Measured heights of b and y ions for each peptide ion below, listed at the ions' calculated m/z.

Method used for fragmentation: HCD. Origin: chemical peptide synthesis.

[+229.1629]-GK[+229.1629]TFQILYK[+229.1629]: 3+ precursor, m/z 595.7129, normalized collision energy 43
287.192 (60) [b1+] / 322.728 (30) [b2++] / 373.252 (130) [b3++] / 376.276 (579) [y1+] / 446.786 (330) [b4++] / 447.287 (140) [y5++] / 510.816 (999) [b5++] / 539.339 (509) [y2+] / 567.358 (270) [b6++] / 623.900 (120) [b7++]
644.450 (60) [b2+] / 652.423 (370) [y3+] / 745.497 (40) [b3+] / 749.974 (20) [y8++] / 765.507 (120) [y4+] / 892.566 (50) [b4+] / 893.566 (60) [y5+] / 1020.624 (100) [b5+] / 1040.634 (30) [y6+] / 1133.708 (30) [b6+]
1141.682 (30) [y7+]

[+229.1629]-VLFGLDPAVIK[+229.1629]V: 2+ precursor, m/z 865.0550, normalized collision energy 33
329.239 (629) [b1+] / 442.323 (509) [b2+] / 475.344 (280) [y2+] / 588.428 (240) [y3+] / 589.391 (260) [b3+] / 646.413 (140) [b4+] / 687.497 (70) [y4+] / 758.534 (30) [y5+] / 759.497 (140) [b5+] / 806.516 (270) [b11++]
855.586 (999) [y6+] / 874.524 (859) [b6+] / 970.613 (110) [y7+] / 1042.613 (40) [b8+] / 1083.698 (30) [y8+] / 1140.719 (130) [y9+] / 1141.682 (110) [b9+] / 1254.766 (40) [b10+] / 1287.787 (120) [y10+] / 1400.871 (90) [y11+]

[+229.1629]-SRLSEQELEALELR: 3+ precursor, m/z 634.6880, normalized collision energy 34
175.119 (360) [y1+] / 237.155 (80) [b2++] / 288.203 (999) [y2+] / 293.697 (10) [b3++] / 337.213 (30) [b4++] / 401.735 (200) [b5++] / 417.246 (60) [y3+] / 465.764 (100) [b6++] / 530.285 (360) [b7++] / 586.827 (180) [b8++]
601.367 (220) [y5+] / 651.349 (519) [b9++] / 686.867 (480) [b10++] / 730.409 (160) [y6+] / 743.409 (180) [b11++] / 802.462 (20) [b5+] / 807.930 (340) [b12++] / 843.493 (90) [y7+] / 864.472 (30) [b13++] / 972.536 (40) [y8+]
1059.563 (20) [b7+] / 1100.595 (20) [y9+]

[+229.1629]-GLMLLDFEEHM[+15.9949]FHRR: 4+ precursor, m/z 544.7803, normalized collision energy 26
175.119 (50) [y1+] / 287.192 (10) [b1+] / 400.276 (260) [b2+] / 435.537 (120) [y9+++] / 450.224 (70) [y6++] / 473.879 (120) [y10+++] / 511.574 (160) [y11+++] / 514.746 (140) [y7++] / 531.316 (899) [b3+] / 549.268 (40) [y12+++]
579.267 (260) [y8++] / 644.400 (919) [b4+] / 652.801 (440) [y9++] / 710.315 (999) [y10++] / 757.484 (60) [b5+] / 766.857 (380) [y11++] / 823.399 (60) [y12++] / 872.511 (80) [b6+]

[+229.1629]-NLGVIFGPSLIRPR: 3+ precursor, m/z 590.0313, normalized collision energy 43
175.119 (180) [y1+] / 214.640 (10) [y3++] / 271.182 (40) [y4++] / 272.172 (270) [y2+] / 327.724 (40) [y5++] / 344.213 (350) [b1+] / 371.240 (20) [y6++] / 419.767 (250) [y7++] / 428.273 (50) [y3+] / 448.277 (260) [y8++]
457.297 (190) [b2+] / 514.319 (999) [b3+] / 521.811 (130) [y9++] / 541.357 (60) [y4+] / 578.353 (50) [y10++] / 613.387 (959) [b4+] / 654.441 (30) [y5+] / 656.398 (30) [y12++] / 712.940 (20) [y13++] / 726.471 (280) [b5+]
741.473 (50) [y6+] / 797.488 (20) [b13++] / 838.526 (70) [y7+] / 873.540 (40) [b6+] / 895.547 (100) [y8+] / 930.561 (40) [b7+] / 1027.614 (10) [b8+] / 1042.616 (60) [y9+] / 1155.700 (20) [y10+]

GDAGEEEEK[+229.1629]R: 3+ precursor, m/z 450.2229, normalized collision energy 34
173.056 (190) [b2+] / 175.119 (260) [y1+] / 244.093 (40) [b3+] / 266.692 (270) [y2++] / 331.213 (90) [y3++] / 395.735 (170) [y4++] / 460.256 (370) [y5++] / 524.777 (280) [y6++] / 532.377 (10) [y2+] / 553.288 (999) [y7++]
588.807 (649) [y8++]